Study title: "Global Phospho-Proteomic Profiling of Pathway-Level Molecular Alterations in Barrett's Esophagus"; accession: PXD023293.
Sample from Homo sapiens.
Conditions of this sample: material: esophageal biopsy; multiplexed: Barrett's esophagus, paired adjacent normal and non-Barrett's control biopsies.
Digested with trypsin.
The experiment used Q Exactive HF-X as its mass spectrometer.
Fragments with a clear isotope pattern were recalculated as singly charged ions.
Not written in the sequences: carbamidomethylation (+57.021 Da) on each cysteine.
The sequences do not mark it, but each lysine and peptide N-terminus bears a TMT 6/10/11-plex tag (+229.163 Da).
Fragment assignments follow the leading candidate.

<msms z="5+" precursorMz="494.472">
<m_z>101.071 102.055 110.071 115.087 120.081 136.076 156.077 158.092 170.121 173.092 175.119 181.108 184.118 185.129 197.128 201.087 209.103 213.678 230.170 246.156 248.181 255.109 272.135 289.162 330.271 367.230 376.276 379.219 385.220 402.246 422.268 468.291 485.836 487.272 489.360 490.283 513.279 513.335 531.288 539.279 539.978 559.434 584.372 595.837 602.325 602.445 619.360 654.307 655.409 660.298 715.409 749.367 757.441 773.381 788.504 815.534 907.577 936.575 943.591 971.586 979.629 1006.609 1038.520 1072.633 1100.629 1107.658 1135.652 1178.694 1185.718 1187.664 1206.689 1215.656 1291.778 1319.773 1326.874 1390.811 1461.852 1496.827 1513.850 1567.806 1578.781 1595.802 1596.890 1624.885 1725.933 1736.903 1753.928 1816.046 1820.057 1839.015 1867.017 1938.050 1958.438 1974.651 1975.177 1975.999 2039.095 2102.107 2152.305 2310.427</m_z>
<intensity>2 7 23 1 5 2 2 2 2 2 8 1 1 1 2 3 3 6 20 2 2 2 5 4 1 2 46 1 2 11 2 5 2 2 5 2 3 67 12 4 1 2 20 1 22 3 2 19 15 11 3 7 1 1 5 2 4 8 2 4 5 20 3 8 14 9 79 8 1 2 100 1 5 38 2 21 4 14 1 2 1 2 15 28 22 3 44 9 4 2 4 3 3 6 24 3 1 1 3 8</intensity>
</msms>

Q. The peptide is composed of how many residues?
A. The peptide has 17 residues.

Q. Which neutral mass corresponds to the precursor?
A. 2467.324 Da. Working: subtract the proton mass 1.00728 from the m/z, then multiply by 5.

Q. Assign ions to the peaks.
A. 1753.928: b11 | 1624.885: b10 | 110.071: imm H | 602.325: y5 | 1725.933: a11 | 230.170: intact tag | 654.307: b4 | 1596.890: a10 | 1496.827: b9 | 531.288: y4 | 402.246: y3 | 175.119: y1 | 102.055: imm E | 272.135: y2-NH3 | 289.162: y2 | 539.279: b3 | 1867.017: b12 | 1038.520: b7 | 1938.050: b13 | 1736.903: b11-NH3 | 513.279: y4-H2O | 715.409: y6 | 1839.015: a12 | 385.220: y3-NH3 | 158.092: y1-NH3 | 101.071: imm Q | 367.230: b1 | 184.118: b1^2 | 2102.107: y16

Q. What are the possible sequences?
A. HGDDLRN(+0.98)TKQEIAEINR
Estimated confidence: highly likely

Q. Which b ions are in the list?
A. b1, b3, b4, b7, b9, b10, b11, b12 and b13.